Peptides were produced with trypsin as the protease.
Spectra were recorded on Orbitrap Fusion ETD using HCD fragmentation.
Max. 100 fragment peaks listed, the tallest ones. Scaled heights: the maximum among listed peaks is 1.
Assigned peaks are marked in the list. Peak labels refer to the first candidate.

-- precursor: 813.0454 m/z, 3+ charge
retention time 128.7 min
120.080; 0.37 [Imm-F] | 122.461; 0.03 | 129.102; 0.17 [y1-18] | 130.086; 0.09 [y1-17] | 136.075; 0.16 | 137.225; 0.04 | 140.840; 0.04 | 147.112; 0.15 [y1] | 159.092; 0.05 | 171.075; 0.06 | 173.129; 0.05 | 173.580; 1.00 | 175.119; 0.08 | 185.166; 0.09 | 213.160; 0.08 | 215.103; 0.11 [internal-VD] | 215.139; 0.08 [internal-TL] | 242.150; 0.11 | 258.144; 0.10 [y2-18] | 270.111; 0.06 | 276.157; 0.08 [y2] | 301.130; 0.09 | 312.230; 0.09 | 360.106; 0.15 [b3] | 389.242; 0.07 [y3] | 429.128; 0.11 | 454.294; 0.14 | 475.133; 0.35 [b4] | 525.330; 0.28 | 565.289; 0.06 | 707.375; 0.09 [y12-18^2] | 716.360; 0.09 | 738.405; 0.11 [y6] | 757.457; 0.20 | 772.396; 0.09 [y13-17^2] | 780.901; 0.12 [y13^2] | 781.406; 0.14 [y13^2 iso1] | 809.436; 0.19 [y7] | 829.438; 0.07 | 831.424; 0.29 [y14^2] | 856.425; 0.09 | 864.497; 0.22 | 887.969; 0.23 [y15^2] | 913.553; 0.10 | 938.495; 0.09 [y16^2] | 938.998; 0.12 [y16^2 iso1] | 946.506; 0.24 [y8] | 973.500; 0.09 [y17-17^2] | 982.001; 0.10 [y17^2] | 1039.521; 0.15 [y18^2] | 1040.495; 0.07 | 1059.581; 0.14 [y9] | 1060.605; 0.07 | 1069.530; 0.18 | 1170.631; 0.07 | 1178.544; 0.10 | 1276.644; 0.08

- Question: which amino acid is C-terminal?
  Lysine (K)

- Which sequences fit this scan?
  (-17.03)-QC(+45.99)VDSTLTEEDKIHATTFIEK (almost certain)